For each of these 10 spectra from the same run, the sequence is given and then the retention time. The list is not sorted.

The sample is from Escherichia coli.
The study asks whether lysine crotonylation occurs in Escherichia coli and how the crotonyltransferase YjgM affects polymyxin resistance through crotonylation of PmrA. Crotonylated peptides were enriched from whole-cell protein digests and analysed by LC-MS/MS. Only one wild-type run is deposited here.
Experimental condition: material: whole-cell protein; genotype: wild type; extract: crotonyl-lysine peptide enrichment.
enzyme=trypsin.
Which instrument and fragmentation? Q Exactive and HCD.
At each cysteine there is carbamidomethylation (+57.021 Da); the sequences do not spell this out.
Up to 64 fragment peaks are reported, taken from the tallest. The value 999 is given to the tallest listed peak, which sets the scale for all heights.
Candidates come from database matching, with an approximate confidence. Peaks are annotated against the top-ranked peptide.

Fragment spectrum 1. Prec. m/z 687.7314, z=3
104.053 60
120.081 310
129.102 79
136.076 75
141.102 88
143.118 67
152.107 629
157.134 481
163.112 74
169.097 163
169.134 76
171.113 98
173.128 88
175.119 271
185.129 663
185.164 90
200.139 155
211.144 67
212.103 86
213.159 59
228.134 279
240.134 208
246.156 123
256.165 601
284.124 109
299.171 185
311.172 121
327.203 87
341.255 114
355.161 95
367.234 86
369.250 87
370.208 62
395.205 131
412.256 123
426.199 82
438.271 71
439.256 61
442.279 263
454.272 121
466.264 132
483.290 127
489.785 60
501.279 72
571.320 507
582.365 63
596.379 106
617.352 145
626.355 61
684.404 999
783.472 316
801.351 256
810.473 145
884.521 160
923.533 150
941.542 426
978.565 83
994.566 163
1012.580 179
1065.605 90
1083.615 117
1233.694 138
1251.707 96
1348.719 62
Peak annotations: 175.119 is y1; 246.156 is y2; 442.279 is y3; 571.320 is y4; 684.404 is y5; 783.472 is y6; 884.521 is y7; 941.542 is y8; 1012.580 is y9; 1083.615 is y10; 1251.707 is y12; 626.355 is y12²⁺; 185.129 is b2; 256.165 is b3; 369.250 is b4; 483.290 is b5; 596.379 is b6; 810.473 is b8; 978.565 is b10; 923.533 is y8-H2O; 994.566 is y9-H2O; 1065.605 is y10-H2O; 1233.694 is y12-H2O; 617.352 is y12-H2O²⁺; 1348.719 is y13-H2O; 466.264 is b5-NH3; 157.134 is a2; 341.255 is a4; 141.102 is internal PA-CO; 169.097 is internal PA; 185.164 is internal LV-CO; 200.139 is internal IN-CO; 213.159 is internal LV; 228.134 is internal IN; 240.134 is internal PAA; 284.124 is internal DPA; 299.171 is internal AIN; 311.172 is internal PAAA; 327.203 is internal NLV; 355.161 is internal DPAA; 412.256 is internal LAIN; 439.256 is internal IEK[Crotonyl]
Best candidate: ALAINLVDPAAAGTVIEK[Crotonyl]AR - 99%
tR = 47.1 min

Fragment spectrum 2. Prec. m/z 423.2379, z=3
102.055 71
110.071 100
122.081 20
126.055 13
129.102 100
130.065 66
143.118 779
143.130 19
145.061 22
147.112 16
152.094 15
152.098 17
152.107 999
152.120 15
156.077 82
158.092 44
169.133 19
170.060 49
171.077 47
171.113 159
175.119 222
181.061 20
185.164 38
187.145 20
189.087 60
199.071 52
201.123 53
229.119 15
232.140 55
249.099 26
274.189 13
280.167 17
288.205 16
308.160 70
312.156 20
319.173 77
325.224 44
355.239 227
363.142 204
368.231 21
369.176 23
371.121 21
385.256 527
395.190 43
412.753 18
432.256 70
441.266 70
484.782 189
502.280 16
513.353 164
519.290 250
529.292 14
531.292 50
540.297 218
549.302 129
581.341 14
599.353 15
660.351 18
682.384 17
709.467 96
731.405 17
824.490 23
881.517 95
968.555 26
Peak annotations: 175.119 is y1; 288.205 is y2; 385.256 is y3; 513.353 is y4; 709.467 is y5; 355.239 is y5²⁺; 824.490 is y6; 412.753 is y6²⁺; 881.517 is y7; 441.266 is y7²⁺; 968.555 is y8; 484.782 is y8²⁺; 549.302 is y9²⁺; 171.113 is b2; 158.092 is y1-NH3; 368.231 is y3-NH3; 432.256 is y7-H2O²⁺; 540.297 is y9-H2O²⁺; 369.176 is b4-H2O; 143.118 is a2; 145.061 is internal SG; 201.123 is internal VE-CO; 229.119 is internal VE; 312.156 is internal DK[Crotonyl]; 325.224 is internal K[Crotonyl]K; 102.055 is immonium E
Best candidate: AVESGDK[Crotonyl]KPLR - 98%
tR = 5.0 min

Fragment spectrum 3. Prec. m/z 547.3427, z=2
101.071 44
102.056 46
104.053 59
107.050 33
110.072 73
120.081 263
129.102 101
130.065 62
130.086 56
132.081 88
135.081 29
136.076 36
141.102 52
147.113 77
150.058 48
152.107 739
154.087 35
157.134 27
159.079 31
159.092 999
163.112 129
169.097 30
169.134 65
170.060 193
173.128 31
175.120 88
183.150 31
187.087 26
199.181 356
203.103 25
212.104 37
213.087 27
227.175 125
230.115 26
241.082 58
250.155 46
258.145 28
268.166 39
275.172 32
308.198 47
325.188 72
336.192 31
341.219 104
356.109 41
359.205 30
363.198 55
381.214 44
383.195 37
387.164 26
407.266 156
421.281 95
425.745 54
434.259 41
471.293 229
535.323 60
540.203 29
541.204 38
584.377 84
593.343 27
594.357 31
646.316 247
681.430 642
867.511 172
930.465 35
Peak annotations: 147.113 is y1; 275.172 is y2; 471.293 is y3; 584.377 is y4; 681.430 is y5; 341.219 is y5²⁺; 867.511 is y6; 434.259 is y6²⁺; 227.175 is b2; 129.102 is y1-H2O; 130.086 is y1-NH3; 258.145 is y2-NH3; 425.745 is y6-NH3²⁺; 199.181 is a2; 325.188 is internal K[Crotonyl]Q; 407.266 is internal PIK[Crotonyl]; 535.323 is internal PIK[Crotonyl]Q; 593.343 is internal WPIK[Crotonyl]; 101.071 is immonium Q; 159.092 is immonium W
Best candidate: LLWPIK[Crotonyl]QK - 99%
tR = 34.5 min

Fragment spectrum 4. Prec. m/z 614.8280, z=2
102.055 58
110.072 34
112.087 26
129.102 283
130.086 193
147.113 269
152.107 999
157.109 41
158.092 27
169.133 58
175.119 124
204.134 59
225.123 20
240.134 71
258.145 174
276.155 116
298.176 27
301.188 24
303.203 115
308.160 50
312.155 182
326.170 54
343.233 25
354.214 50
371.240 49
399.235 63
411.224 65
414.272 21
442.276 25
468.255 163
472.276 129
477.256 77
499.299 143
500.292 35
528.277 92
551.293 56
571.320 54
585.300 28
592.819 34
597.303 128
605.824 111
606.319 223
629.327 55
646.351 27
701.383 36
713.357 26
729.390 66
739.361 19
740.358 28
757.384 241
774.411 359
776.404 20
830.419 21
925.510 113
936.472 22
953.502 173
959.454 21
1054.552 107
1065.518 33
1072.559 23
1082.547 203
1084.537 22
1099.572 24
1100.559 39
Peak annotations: 147.113 is y1; 276.155 is y2; 472.276 is y3; 701.383 is y5; 830.419 is y6; 1072.559 is y8; 399.235 is b3; 528.277 is b4; 629.327 is b5; 757.384 is b6; 953.502 is b7; 477.256 is b7²⁺; 1082.547 is b8; 129.102 is y1-H2O; 130.086 is y1-NH3; 258.145 is y2-H2O; 740.358 is b6-NH3; 936.472 is b7-NH3; 468.255 is b7-H2O²⁺; 1065.518 is b8-NH3; 371.240 is a3; 729.390 is a6; 925.510 is a7; 1054.552 is a8; 605.824 is precursor-H2O²⁺; 606.319 is precursor-NH3²⁺; 298.176 is internal K[Crotonyl]E-CO; 308.160 is internal K[Crotonyl]E-H2O; 326.170 is internal K[Crotonyl]E; 102.055 is immonium E; 112.087 is immonium R-NH3
Best candidate: RIEETQK[Crotonyl]EK - 99%
tR = 3.6 min

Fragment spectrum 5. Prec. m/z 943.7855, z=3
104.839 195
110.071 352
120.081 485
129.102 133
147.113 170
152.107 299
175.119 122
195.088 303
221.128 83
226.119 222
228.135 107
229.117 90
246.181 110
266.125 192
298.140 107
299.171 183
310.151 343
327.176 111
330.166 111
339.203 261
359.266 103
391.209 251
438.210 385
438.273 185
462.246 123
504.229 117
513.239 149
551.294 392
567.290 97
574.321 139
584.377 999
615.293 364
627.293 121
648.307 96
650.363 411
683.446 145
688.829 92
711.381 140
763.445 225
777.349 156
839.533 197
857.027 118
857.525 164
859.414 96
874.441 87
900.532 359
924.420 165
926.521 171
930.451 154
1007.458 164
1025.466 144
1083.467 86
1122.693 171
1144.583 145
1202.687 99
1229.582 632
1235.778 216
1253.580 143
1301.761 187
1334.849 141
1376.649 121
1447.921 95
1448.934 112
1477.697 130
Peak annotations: 147.113 is y1; 574.321 is y5; 711.381 is y6; 874.441 is y7; 1229.582 is y10; 615.293 is y10²⁺; 1376.649 is y11; 688.829 is y11²⁺; 1477.697 is y12; 195.088 is b2; 391.209 is b3; 462.246 is b4; 648.307 is b6; 777.349 is b7; 924.420 is b8; 1025.466 is b9; 513.239 is b9²⁺; 1253.580 is b11; 627.293 is b11²⁺; 129.102 is y1-H2O; 1007.458 is b9-H2O; 504.229 is b9-H2O²⁺; 330.166 is internal TID; 110.071 is immonium H; 120.081 is immonium F
Best candidate: GHK[Crotonyl]AGEEFTIDVTFPEEYHAENLK - 99%
tR = 35.6 min

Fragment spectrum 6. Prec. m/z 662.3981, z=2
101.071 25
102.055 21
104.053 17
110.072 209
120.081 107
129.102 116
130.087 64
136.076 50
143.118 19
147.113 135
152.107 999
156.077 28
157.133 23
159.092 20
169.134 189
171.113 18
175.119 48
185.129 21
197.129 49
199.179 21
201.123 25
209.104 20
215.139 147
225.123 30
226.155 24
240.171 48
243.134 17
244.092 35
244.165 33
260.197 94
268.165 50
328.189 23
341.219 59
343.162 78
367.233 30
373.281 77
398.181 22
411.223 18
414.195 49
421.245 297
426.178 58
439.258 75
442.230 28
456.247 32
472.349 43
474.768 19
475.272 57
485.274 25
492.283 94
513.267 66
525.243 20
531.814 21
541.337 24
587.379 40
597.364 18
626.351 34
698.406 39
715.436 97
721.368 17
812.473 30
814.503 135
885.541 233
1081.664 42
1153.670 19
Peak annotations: 147.113 is y1; 260.197 is y2; 373.281 is y3; 472.349 is y4; 587.379 is y5; 715.436 is y6; 814.503 is y7; 885.541 is y8; 1081.664 is y9; 541.337 is y9²⁺; 243.134 is b2; 439.258 is b3; 129.102 is y1-H2O; 130.087 is y1-NH3; 698.406 is y6-NH3; 225.123 is b2-H2O; 421.245 is b3-H2O; 492.283 is b4-H2O; 102.055 is a1; 215.139 is a2; 328.189 is internal DVI; 343.162 is internal VQD; 367.233 is internal K[Crotonyl]AV; 442.230 is internal VQDV; 456.247 is internal QDVI; 101.071 is immonium Q
Best candidate: ELK[Crotonyl]AVQDVILK - 99%
tR = 32.5 min

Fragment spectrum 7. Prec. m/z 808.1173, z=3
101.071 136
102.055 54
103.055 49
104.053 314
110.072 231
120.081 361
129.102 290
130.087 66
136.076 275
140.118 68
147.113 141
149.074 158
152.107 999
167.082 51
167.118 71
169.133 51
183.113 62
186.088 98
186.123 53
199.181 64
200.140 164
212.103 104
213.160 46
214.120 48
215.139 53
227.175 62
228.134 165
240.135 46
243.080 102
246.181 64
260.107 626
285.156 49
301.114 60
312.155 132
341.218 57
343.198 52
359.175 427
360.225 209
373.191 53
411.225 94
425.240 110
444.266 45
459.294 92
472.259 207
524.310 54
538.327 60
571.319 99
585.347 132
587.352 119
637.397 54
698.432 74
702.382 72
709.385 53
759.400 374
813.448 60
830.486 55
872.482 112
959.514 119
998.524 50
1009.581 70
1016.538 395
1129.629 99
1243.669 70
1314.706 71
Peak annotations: 147.113 is y1; 246.181 is y2; 360.225 is y3; 459.294 is y4; 587.352 is y5; 702.382 is y6; 759.400 is y7; 872.482 is y8; 959.514 is y9; 1016.538 is y10; 1129.629 is y11; 1243.669 is y12; 1314.706 is y13; 260.107 is b2; 359.175 is b3; 472.259 is b4; 585.347 is b5; 698.432 is b6; 813.448 is b7; 1009.581 is b8; 129.102 is y1-H2O; 130.087 is y1-NH3; 343.198 is y3-NH3; 998.524 is y10-H2O; 243.080 is b2-NH3; 444.266 is a4; 186.088 is internal AN; 186.123 is internal VN-CO; 199.181 is internal IL-CO; 200.140 is internal QV-CO; 213.160 is internal VI; 214.120 is internal VN; 227.175 is internal IL; 228.134 is internal QV; 285.156 is internal VAN; 301.114 is internal GDQ; 312.155 is internal DK[Crotonyl]; 341.218 is internal QVI; 411.225 is internal DK[Crotonyl]V; 425.240 is internal LDK[Crotonyl]; 524.310 is internal LDK[Crotonyl]V; 538.327 is internal LLDK[Crotonyl]; 101.071 is immonium Q; 104.053 is immonium M
Best candidate: MQVILLDK[Crotonyl]VANLGSLGDQVNVK - 99%
tR = 53.1 min

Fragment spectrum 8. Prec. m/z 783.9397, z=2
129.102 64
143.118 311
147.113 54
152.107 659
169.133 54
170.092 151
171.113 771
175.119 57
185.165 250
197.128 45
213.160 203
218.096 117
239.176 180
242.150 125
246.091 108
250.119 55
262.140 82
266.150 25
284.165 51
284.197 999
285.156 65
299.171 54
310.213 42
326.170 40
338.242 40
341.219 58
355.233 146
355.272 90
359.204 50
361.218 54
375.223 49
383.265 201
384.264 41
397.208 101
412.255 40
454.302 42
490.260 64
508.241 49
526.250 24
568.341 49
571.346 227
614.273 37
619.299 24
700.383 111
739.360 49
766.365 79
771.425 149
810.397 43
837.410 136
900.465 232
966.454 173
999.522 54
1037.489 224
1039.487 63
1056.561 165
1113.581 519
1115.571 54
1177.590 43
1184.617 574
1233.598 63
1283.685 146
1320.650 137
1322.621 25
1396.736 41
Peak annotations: 147.113 is y1; 262.140 is y2; 375.223 is y3; 571.346 is y4; 700.383 is y5; 771.425 is y6; 900.465 is y7; 1056.561 is y9; 1113.581 is y10; 1184.617 is y11; 1283.685 is y12; 171.113 is b2; 284.197 is b3; 383.265 is b4; 454.302 is b5; 568.341 is b7; 129.102 is y1-H2O; 143.118 is a2; 355.272 is a4; 185.165 is internal VL-CO; 213.160 is internal VL; 285.156 is internal VAGG; 310.213 is internal K[Crotonyl]L; 326.170 is internal EK[Crotonyl]; 341.219 is internal LVAG; 397.208 is internal AEK[Crotonyl]; 526.250 is internal EAEK[Crotonyl]
Best candidate: AVLVAGGVEAEK[Crotonyl]LDK - 99%
tR = 27.9 min

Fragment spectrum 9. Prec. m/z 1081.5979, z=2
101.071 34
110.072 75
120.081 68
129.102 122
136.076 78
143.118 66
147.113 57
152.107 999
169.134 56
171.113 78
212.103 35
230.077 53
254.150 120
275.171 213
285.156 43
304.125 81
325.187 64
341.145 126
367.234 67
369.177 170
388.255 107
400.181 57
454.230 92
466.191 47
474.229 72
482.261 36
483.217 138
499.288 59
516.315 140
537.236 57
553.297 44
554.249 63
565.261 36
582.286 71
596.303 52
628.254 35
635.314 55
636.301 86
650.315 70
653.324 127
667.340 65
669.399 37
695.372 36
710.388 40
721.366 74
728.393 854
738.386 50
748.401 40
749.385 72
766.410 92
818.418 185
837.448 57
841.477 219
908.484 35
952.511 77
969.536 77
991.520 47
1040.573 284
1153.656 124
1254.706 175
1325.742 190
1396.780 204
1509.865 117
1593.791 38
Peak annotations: 147.113 is y1; 275.171 is y3; 388.255 is y4; 516.315 is y5; 728.393 is y7; 841.477 is y8; 969.536 is y9; 1040.573 is y10; 1153.656 is y11; 1254.706 is y12; 1325.742 is y13; 1396.780 is y14; 1509.865 is y15; 171.113 is b2; 285.156 is b3; 400.181 is b4; 653.324 is b6; 766.410 is b7; 837.448 is b8; 908.484 is b9; 129.102 is y1-H2O; 499.288 is y5-NH3; 710.388 is y7-H2O; 952.511 is y9-NH3; 635.314 is b6-H2O; 636.301 is b6-NH3; 748.401 is b7-H2O; 749.385 is b7-NH3; 991.520 is b10-H2O; 553.297 is b11-NH3²⁺; 143.118 is a2; 230.077 is internal ND; 254.150 is internal GK[Crotonyl]; 341.145 is internal PDQ; 367.234 is internal GK[Crotonyl]L; 369.177 is internal DGK[Crotonyl]; 454.230 is internal QLPD; 482.261 is internal DGK[Crotonyl]L; 483.217 is internal NDGK[Crotonyl]; 582.286 is internal PDQIGA; 101.071 is immonium Q
Best candidate: AVNDGK[Crotonyl]LAATIAQLPDQIGAK - 99%
tR = 45.9 min

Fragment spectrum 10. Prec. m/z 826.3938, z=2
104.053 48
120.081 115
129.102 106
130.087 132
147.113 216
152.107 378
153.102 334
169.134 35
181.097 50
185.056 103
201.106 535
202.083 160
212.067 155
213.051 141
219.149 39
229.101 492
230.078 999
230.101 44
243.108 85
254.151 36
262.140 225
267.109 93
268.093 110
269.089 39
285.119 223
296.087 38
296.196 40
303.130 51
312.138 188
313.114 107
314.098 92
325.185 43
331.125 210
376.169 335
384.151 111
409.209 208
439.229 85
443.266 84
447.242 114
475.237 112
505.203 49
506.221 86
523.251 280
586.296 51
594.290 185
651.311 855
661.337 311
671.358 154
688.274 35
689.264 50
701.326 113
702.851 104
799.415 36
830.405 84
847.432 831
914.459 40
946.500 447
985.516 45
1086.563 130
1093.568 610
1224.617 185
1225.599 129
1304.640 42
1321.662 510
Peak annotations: 147.113 is y1; 262.140 is y2; 409.209 is y3; 523.251 is y4; 594.290 is y5; 651.311 is y6; 847.432 is y7; 946.500 is y8; 1093.568 is y9; 1224.617 is y10; 1321.662 is y11; 661.337 is y11²⁺; 230.078 is b2; 331.125 is b3; 129.102 is y1-H2O; 130.087 is y1-NH3; 506.221 is y4-NH3; 830.405 is y7-NH3; 1304.640 is y11-NH3; 702.851 is y12-H2O²⁺; 212.067 is b2-H2O; 213.051 is b2-NH3; 313.114 is b3-H2O; 314.098 is b3-NH3; 688.274 is b6-H2O; 689.264 is b6-NH3; 202.083 is a2; 303.130 is a3; 201.106 is internal PM-CO; 229.101 is internal PM; 243.108 is internal GAN; 254.151 is internal K[Crotonyl]G; 296.196 is internal VK[Crotonyl]; 325.185 is internal K[Crotonyl]GA; 376.169 is internal PMF; 439.229 is internal K[Crotonyl]GAN; 443.266 is internal FVK[Crotonyl]; 475.237 is internal PMFV; 671.358 is internal PMFVK[Crotonyl]; 104.053 is immonium M; 120.081 is immonium F
Best candidate: DNTPMFVK[Crotonyl]GANFDK - 99%
tR = 32.0 min